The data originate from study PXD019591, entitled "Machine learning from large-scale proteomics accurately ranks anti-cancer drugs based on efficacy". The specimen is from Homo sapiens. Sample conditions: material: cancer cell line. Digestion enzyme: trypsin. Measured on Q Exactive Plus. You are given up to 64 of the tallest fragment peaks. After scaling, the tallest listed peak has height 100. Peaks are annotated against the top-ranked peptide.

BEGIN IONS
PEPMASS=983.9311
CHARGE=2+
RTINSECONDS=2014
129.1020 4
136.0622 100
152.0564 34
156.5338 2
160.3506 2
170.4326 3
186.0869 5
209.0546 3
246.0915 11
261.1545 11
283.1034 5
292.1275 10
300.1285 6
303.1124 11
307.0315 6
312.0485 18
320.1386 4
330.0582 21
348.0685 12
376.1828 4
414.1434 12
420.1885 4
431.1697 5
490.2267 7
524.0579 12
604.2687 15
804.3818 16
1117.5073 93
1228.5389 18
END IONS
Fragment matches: y(2) +NK 261.15; y(3) +D 376.18; y(4) +N 490.23; y(5) +N 604.27; y(7) +SL 804.38; y(10) +PTD 1117.51; b(2) +MN 246.09; b(3) +G 303.11; b(4) +Q 431.17; y(1)-H2O 129.10; y(11)-NH3 1228.54; b(4)-NH3 414.14; GQ internal 186.09; QY internal 292.13; NGQ internal 300.13; QYQ internal 420.19
Best hit: MNGQYQQPTDSLNNDNK
P(correct): 99%
Elemental formula: C79H123N25O32S
Bond coverage: 9 of 16
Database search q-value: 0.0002
Observed mass: 1965.848 Da
Order not shown by the fragments: M1-N2, Y5-Q7, P8-D10, S11-L12, N16-K17